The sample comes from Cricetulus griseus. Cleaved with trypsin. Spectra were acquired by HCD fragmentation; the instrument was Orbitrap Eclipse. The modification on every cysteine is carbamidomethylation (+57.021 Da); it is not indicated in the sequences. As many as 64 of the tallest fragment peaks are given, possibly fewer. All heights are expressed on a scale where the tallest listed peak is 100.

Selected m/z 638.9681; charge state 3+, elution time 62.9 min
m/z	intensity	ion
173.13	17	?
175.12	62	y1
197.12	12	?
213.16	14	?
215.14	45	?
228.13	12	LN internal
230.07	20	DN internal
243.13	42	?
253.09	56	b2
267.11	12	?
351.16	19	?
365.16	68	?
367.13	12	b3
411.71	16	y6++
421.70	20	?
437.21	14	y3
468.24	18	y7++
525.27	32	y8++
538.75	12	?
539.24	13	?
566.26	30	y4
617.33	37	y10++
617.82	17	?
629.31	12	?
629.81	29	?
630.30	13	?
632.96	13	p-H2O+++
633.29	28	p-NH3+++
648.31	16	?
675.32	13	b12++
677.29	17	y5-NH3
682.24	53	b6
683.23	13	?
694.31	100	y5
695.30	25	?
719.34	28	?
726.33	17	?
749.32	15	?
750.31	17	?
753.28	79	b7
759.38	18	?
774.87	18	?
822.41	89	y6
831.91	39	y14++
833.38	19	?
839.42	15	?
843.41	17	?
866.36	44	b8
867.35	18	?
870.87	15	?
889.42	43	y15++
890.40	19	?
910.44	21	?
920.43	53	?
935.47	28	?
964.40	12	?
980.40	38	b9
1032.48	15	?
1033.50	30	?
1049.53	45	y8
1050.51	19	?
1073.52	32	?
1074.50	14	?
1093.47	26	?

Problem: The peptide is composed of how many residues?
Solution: The peptide is 16 residues long.

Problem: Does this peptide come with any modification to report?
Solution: None to report.

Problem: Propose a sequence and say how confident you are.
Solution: HDNAEDALNLKQEFDR
Match confidence: 99%
Runners-up: none

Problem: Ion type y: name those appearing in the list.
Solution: y1, y3, y4, y5, y6, y7, y8, y10, y14 and y15.